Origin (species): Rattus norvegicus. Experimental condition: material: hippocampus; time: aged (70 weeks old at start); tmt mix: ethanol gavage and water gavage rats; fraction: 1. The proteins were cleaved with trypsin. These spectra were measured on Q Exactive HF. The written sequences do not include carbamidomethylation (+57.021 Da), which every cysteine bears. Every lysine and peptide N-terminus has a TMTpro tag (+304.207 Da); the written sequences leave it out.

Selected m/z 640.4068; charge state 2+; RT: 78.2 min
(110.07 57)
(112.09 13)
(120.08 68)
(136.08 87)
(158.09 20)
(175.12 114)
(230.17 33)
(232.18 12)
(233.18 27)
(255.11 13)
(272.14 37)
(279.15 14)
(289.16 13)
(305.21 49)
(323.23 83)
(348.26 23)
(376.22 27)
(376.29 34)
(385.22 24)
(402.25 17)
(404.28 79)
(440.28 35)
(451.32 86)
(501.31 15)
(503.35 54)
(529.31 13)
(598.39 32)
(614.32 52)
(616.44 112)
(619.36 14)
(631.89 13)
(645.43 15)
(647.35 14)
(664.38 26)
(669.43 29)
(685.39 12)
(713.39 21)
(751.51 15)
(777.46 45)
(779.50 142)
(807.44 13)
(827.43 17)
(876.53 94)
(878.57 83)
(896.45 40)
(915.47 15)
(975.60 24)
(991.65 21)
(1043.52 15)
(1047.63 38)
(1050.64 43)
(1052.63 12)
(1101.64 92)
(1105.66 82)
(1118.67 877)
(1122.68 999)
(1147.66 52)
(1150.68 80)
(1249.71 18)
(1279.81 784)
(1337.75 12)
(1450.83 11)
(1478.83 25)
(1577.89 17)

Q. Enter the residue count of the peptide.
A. Its length is 8 residues.

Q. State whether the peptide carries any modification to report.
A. No reportable modification.

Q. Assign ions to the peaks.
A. y1 +R (175.12), y2 +N (289.16), y3 +L (402.25), y4 +V (501.31), y5 +Y (664.38), y6 +L (777.46), y7 +V (876.53), b1 +V (404.28), b2 +V (503.35), b3 +L (616.44), b4 +Y (779.50), b5 +V (878.57), b6 +L (991.65), y1-NH3 (158.09), y2-NH3 (272.14), y3-NH3 (385.22), y5-NH3 (647.35), a1 (376.29), a4 (751.51), p-NH3++ (631.89), p (1279.81), internal VLY (376.22), imm R-NH3 (112.09), imm Y (136.08), cleaved tag (305.21)

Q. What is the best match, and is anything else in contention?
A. VVLYVLNR, confident, 99%

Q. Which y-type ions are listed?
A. y1, y2, y3, y4, y5, y6 and y7.

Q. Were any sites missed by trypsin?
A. Missed sites: 0.